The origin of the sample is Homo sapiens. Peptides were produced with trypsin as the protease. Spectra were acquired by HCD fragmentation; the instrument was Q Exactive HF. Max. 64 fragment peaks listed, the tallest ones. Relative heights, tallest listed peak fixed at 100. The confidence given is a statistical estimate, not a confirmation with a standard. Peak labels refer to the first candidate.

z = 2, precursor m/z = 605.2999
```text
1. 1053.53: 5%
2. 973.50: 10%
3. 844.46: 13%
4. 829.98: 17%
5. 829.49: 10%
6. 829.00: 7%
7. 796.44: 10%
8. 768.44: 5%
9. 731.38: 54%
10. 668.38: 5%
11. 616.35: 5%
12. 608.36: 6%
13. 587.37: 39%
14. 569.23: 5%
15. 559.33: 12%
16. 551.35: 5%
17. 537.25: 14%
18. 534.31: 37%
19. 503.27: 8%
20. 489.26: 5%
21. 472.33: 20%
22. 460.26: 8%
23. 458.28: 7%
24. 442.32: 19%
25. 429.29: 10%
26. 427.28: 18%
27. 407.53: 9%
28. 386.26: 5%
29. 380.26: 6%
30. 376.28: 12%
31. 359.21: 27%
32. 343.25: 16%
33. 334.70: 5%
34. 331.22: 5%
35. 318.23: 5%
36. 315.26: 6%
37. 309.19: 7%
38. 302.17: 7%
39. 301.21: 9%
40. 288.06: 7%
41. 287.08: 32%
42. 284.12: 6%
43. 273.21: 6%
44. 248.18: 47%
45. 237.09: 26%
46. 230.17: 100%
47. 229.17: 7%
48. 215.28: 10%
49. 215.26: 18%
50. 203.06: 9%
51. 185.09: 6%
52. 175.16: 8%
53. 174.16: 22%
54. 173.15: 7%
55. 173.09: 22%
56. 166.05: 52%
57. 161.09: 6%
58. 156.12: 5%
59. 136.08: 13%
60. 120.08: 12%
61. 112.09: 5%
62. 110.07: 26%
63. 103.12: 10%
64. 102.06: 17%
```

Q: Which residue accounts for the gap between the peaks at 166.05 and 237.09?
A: The gap is 71.04, which matches alanine (A), residue mass 71.04.

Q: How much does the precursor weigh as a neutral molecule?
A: Subtract 1.00728 from the m/z and multiply the result by 2: 1208.585 Da.

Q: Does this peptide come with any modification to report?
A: Yes (a TMT 6/10/11-plex tag on the N-terminus and oxidation on M9).

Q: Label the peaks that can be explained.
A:
| m/z | ion |
|---|---|
| 102.06 | imm(E) |
| 166.05 | y(1)+ |
| 173.09 | y(2)-CH4SO+ |
| 230.17 | cleaved tag |
| 237.09 | y(2)+ |
| 331.22 | a(1)+ |
| 359.21 | b(1)+ |
| 460.26 | b(2)+ |
| 559.33 | b(3)+ |
| 616.35 | b(4)+ |
| 731.38 | b(5)+ |
| 844.46 | b(6)+ |
| 973.50 | b(7)+ |

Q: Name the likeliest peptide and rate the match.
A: (tmt)-ETVGDLEAM(ox)
Probability correct: 99%

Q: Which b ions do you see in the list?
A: b1, b2, b3, b4, b5, b6 and b7.

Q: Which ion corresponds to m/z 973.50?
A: The ion observed at m/z 973.50 is b(7)+. It represents the first 7 residues (ETVGDLE), charge 1+.

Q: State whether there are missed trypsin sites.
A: No missed sites.